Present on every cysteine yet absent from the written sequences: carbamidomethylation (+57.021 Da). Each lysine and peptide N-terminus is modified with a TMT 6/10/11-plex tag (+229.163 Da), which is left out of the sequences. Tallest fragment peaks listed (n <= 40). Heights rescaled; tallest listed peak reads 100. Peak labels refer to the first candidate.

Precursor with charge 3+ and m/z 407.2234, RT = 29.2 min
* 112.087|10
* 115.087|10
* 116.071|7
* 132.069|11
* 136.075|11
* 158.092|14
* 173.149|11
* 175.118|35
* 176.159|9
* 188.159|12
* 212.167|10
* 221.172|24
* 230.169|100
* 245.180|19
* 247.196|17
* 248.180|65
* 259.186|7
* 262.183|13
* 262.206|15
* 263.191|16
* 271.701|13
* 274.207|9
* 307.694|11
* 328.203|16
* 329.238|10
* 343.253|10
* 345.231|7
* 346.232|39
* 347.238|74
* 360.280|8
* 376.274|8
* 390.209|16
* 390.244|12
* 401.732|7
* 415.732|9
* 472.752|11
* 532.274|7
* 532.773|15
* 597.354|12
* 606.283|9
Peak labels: 175.118 is y1 +R, 390.209 is y3 +NT, 606.283 is y5 +SE, 343.253 is b1 +L, 307.694 is b3++ +RD, 415.732 is b5++ +SE, 472.752 is b6++ +N, 158.092 is y1-NH3, 597.354 is b3-NH3, 112.087 is imm. R-NH3, 230.169 is intact tag
Ranked matches: {"LRDSENTR": 0.99}
Calculated monoisotopic mass: 1218.6520 Da | Explained intensity: 33% | Cleavages seen: 5 of 7

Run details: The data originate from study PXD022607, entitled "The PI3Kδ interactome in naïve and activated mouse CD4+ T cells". The material is from Mus musculus. Recorded for this sample: material: CD4+ T cell blasts; extract: streptavidin affinity purification; mixed: p110δ-AviTag vs control pull-down, unstimulated vs TCR-stimulated. The peptides come from proteins digested with trypsin. These are HCD spectra acquired on Q Exactive Plus.